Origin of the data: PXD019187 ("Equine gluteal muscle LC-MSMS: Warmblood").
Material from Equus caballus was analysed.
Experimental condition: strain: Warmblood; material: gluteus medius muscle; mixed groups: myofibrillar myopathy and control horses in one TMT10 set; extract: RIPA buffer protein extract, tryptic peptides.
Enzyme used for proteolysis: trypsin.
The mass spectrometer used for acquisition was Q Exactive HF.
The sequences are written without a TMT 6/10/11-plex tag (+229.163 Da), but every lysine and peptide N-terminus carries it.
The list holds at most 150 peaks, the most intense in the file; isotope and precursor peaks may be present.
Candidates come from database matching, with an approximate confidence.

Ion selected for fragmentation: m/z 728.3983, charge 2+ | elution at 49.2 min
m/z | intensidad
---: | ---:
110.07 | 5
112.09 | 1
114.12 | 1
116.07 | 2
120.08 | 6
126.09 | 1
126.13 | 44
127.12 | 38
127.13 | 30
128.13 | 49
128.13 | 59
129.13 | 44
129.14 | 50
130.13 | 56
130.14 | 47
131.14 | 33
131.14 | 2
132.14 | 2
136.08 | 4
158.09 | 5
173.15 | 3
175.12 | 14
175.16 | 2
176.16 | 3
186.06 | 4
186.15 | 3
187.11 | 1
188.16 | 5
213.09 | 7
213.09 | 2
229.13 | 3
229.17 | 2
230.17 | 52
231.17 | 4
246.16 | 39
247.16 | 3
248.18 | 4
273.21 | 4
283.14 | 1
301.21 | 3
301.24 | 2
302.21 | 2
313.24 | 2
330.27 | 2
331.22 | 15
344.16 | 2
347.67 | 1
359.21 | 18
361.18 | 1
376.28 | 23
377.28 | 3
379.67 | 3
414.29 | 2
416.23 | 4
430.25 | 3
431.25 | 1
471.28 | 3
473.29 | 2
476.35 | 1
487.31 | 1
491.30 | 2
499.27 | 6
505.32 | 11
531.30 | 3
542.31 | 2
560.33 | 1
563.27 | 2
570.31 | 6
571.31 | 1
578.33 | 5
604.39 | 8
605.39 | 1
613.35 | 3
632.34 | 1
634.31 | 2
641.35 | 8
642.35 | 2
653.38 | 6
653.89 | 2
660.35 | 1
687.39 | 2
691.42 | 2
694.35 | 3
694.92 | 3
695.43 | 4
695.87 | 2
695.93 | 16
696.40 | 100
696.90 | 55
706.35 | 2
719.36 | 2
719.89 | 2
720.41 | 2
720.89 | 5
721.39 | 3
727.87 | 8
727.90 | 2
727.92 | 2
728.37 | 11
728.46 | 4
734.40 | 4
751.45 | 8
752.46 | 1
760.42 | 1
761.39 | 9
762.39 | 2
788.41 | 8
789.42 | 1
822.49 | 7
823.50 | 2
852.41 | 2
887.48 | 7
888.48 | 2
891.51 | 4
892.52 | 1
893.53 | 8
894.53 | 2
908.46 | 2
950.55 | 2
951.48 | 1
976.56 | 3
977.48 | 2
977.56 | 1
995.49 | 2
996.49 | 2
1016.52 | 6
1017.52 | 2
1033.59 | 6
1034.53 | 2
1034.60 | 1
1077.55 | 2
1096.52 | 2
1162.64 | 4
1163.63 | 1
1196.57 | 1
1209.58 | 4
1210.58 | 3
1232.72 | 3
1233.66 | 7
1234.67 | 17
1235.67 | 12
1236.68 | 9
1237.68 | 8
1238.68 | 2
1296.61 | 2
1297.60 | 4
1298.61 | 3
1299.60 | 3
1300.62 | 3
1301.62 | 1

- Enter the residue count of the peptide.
  It has 9 residues.

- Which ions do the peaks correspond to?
  376.28 y1, 505.32 y2, 604.39 y3, 751.45 y4, 822.49 y5, 893.53 y6, 359.21 b1, 416.23 b2, 563.27 b3, 634.31 b4, 852.41 b6, 951.48 b7, 487.31 y2-H2O, 976.56 y7-CH4SO, 1033.59 y8-CH4SO, 499.27 b3-CH4SO, 570.31 b4-CH4SO, 641.35 b5-CH4SO, 788.41 b6-CH4SO, 887.48 b7-CH4SO, 1016.52 b8-CH4SO, 331.22 a1, 696.40 prec-CH4SO++, 719.89 prec-NH3++, 120.08 imm F, 230.17 intact tag, 126.13 reporter, 127.12 reporter, 127.13 reporter, 128.13 reporter, 128.13 reporter, 129.13 reporter, 129.14 reporter, 130.13 reporter, 130.14 reporter, 131.14 reporter, 131.14 reporter, 132.14 reporter iso1, 231.17 intact tag iso1, 377.28 y1 iso1, 571.31 b4-CH4SO iso1, 605.39 y3 iso1, 642.35 b5-CH4SO iso1, 696.90 prec-CH4SO++ iso1, 752.46 y4 iso1, 789.42 b6-CH4SO iso1, 823.50 y5 iso1, 888.48 b7-CH4SO iso1, 894.53 y6 iso1, 977.56 y7-CH4SO iso1, 1017.52 b8-CH4SO iso1, 1034.60 y8-CH4SO iso1

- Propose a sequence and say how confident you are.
  #1 EGM[Oxidation]AAFVEK (firm)

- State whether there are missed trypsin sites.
  None present.

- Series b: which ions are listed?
  b1, b2, b3, b4, b6 and b7.

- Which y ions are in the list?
  y1, y2, y3, y4, y5 and y6.

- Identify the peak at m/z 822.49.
  Assignment for m/z 822.49: y5, i.e. the last 5 residues (AFVEK), charge 1+.